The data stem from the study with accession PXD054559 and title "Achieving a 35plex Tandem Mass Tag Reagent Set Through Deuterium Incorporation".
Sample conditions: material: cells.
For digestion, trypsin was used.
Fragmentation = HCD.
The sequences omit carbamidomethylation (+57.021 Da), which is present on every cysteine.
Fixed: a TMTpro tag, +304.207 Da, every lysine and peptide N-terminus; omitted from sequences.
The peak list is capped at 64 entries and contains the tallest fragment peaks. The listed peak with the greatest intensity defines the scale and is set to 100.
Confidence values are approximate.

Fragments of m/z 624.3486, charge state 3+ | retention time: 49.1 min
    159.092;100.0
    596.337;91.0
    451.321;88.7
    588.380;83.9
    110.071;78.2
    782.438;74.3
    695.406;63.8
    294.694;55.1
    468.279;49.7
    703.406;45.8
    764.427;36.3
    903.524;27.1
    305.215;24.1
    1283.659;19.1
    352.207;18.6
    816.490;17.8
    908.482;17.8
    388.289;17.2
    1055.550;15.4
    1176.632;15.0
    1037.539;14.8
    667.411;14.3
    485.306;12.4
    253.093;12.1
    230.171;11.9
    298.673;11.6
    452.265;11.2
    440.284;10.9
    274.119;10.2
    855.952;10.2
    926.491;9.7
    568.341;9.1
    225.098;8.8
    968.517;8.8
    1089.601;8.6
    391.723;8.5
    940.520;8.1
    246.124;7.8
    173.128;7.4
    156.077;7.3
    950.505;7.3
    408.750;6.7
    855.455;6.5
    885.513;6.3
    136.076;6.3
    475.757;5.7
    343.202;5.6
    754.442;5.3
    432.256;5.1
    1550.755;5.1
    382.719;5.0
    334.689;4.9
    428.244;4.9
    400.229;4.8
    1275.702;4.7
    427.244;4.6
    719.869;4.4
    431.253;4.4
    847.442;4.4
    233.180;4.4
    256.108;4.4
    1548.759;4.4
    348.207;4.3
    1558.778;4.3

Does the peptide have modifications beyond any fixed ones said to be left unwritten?
No, there is none to report.

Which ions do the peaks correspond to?
y1	451.321
y2	588.380
y2++	294.694
y3	703.406
y3++	352.207
y4	816.490
y4++	408.750
y5	903.524
y5++	452.265
y6	1089.601
y7	1176.632
y8	1275.702
b1	468.279
b2	596.337
b3	695.406
b4	782.438
b5	968.517
b6	1055.550
b8	1283.659
y3-H2O++	343.202
y5-H2O	885.513
b4-H2O	764.427
b5-H2O	950.505
b6-H2O	1037.539
a1	440.284
a2	568.341
a3	667.411
a4	754.442
a5	940.520
DH-CO internal	225.098
SW-CO internal	246.124
DH internal	253.093
SW-H2O internal	256.108
SW internal	274.119
imm. H	110.071
imm. Y	136.076
imm. W	159.092
tag ion	305.215

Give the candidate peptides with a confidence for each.
YQVSWSLDHK
Chance of being right: 99%
Alternatives: none close

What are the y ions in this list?
y1, y2, y3, y4, y5, y6, y7 and y8.

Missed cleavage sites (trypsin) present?
Zero missed sites.

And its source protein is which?
Translocon-associated protein subunit delta (SSR4, P51571), residues 86 to 95.

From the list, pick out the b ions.
b1, b2, b3, b4, b5, b6 and b8.